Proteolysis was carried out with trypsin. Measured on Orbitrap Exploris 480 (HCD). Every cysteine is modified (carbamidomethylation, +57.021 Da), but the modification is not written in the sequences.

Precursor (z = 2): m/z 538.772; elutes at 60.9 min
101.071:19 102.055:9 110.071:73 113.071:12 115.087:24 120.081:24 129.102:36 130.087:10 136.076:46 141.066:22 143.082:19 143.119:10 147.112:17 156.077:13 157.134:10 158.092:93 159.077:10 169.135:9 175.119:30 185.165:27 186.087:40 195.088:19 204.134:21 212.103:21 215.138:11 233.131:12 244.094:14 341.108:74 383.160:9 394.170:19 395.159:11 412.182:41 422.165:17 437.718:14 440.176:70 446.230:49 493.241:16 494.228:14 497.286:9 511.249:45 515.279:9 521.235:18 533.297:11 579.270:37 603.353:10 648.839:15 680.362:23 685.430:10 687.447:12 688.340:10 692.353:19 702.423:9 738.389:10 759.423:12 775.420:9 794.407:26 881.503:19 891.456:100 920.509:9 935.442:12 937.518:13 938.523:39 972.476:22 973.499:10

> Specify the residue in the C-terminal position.
K, lysine.

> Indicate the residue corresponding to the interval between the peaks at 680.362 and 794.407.
Observed 114.045, residue mass 114.043, matched to asparagine (N).

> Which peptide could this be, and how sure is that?
NAPNFSLEGK
Assignment confidence: firm, 99%
Competing matches: n/a

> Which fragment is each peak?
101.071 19 ?
102.055 9 imm(E)
110.071 73 ?
113.071 12 ?
115.087 24 ?
120.081 24 imm(F)
129.102 36 y1-H2O
130.087 10 y1-NH3
136.076 46 ?
141.066 22 ?
143.082 19 ?
143.119 10 ?
147.112 17 y1
156.077 13 ?
157.134 10 ?
158.092 93 a2
159.077 10 ?
169.135 9 ?
175.119 30 ?
185.165 27 ?
186.087 40 b2
195.088 19 ?
204.134 21 y2
212.103 21 ?
215.138 11 ?
233.131 12 ?
244.094 14 ?
341.108 74 ?
383.160 9 ?
394.170 19 ?
395.159 11 ?
412.182 41 ?
422.165 17 ?
437.718 14 y8-NH3(2+)
440.176 70 ?
446.230 49 y8(2+)
493.241 16 ?
494.228 14 ?
497.286 9 ?
511.249 45 ?
515.279 9 y5-H2O
521.235 18 ?
533.297 11 y5
579.270 37 ?
603.353 10 ?
648.839 15 ?
680.362 23 y6
685.430 10 ?
687.447 12 ?
688.340 10 ?
692.353 19 ?
702.423 9 ?
738.389 10 ?
759.423 12 ?
775.420 9 ?
794.407 26 y7
881.503 19 ?
891.456 100 y8
920.509 9 ?
935.442 12 ?
937.518 13 ?
938.523 39 ?
972.476 22 ?
973.499 10 ?

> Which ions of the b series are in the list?
b2.